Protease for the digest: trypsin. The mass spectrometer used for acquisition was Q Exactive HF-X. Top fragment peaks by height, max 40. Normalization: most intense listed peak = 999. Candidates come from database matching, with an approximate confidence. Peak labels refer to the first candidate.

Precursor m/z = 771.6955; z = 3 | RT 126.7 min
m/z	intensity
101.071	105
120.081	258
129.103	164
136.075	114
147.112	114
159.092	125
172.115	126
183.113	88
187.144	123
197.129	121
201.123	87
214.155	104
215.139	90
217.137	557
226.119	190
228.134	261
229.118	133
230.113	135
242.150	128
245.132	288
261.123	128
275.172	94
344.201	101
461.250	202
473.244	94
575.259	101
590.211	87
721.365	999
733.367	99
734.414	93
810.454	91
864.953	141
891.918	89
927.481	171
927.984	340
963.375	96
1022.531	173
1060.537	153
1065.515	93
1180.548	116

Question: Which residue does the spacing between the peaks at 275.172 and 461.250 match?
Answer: It works out to 186.078, which fits tryptophan (W) (residue mass 186.079).

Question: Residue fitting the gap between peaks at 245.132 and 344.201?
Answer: The spacing comes out at 99.069. That corresponds to valine (V), residue mass 99.068.

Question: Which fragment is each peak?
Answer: {"147.11": "y1+", "275.17": "y2+", "461.25": "y3+", "721.37": "y5+", "1022.53": "y8+", "245.13": "b2+", "344.20": "b3+", "473.24": "b4+", "963.38": "b8+", "129.10": "y1-H2O+", "217.14": "a2+", "183.11": "int VT-H2O", "187.14": "int TI-CO", "197.13": "int TI-H2O", "201.12": "int VT", "215.14": "int TI", "229.12": "int VE", "230.11": "int TQ", "261.12": "int PY", "575.26": "int PYWQ", "101.07": "immonium Q", "136.08": "immonium Y", "159.09": "immonium W"}

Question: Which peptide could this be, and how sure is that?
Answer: MIVEMDDEVTQSTIPYWQK - 99%